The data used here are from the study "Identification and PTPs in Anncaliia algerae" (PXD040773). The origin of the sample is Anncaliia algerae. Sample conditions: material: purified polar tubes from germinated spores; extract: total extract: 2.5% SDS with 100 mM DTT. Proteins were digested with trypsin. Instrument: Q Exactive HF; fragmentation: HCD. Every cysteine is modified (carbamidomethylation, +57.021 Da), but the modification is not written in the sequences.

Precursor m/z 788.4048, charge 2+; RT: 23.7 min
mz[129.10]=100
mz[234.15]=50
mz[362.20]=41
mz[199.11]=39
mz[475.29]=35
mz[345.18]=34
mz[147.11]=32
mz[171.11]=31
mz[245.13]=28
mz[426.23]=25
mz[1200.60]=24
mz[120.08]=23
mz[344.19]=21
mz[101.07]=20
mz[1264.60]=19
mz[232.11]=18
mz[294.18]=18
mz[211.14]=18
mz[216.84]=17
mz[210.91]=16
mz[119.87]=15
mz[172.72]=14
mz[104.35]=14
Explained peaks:
ion	m/z
y1	147.11
y2	234.15
y3	362.20
y4	475.29
y11	1264.60
b2	199.11
b4	426.23
y1-H2O	129.10
y3-H2O	344.19
y3-NH3	345.18
b3-H2O	294.18
a2	171.11
internal PL	211.14
immonium Q	101.07
Candidate sequences:
- TPLNM[+15.9949]TENALLQSK | 99%
Elemental formula: C66H114N18O24S
Precursor error: -1.5 ppm
Matched intensity: 74%
Cleavages seen: 7 of 13
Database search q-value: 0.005
Precursor neutral mass: 1574.795 Da
Order not shown by the fragments: T1-P2, M5-L10